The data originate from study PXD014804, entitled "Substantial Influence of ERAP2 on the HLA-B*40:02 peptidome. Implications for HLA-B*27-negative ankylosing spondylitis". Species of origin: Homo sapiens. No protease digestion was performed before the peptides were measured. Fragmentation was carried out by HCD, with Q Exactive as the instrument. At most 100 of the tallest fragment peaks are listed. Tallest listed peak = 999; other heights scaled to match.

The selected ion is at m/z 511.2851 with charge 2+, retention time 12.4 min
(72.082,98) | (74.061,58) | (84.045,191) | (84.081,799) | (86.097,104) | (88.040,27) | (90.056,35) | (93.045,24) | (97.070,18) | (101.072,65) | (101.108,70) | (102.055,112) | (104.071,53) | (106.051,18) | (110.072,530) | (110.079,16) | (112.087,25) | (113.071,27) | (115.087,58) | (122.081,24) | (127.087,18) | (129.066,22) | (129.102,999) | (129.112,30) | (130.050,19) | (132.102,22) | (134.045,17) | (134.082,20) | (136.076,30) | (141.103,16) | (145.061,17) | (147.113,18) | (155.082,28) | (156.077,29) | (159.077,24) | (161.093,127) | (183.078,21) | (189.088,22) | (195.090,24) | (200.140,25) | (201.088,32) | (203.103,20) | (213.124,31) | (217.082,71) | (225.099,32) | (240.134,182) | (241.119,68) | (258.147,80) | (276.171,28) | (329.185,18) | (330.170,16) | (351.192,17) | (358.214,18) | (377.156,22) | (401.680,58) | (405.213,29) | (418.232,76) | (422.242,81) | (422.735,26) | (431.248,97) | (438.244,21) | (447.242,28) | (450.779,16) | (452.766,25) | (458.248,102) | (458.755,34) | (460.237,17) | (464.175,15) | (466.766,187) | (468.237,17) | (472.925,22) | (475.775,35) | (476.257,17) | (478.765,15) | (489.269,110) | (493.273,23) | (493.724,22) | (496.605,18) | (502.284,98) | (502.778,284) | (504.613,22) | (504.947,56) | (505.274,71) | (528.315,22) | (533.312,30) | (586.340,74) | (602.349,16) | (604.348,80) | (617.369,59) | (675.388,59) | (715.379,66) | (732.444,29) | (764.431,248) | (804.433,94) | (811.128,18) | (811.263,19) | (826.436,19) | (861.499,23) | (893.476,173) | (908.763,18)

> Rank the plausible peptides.
KEFKAKEAA
Confidence: probable, 90%
Alternative assignments: none close

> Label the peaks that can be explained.
84.045 (E-H2O immonium) | 84.081 (K-NH3 immonium) | 90.056 (y1) | 101.108 (a1) | 102.055 (E immonium) | 161.093 (y2) | 240.134 (b2-H2O) | 241.119 (b2-NH3) | 258.147 (b2) | 329.185 (AKE internal) | 358.214 (b6-NH3^2) | 405.213 (b3) | 418.232 (y4) | 422.242 (b7-H2O^2) | 422.735 (b7-NH3^2) | 431.248 (b7^2) | 447.242 (y8^2) | 458.248 (b8-NH3^2) | 466.766 (b8^2) | 476.257 (EFKA internal) | 489.269 (y5) | 502.284 (p-H2O^2) | 502.778 (p-NH3^2) | 533.312 (b4) | 586.340 (b5-H2O) | 604.348 (b5) | 617.369 (y6) | 732.444 (b6) | 764.431 (y7) | 861.499 (b7) | 893.476 (y8)

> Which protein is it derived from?
V-type proton ATPase subunit G 1 (ATP6V1G1, O75348), residues 53 to 61.

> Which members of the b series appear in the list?
b2, b3, b4, b5, b6, b7 and b8.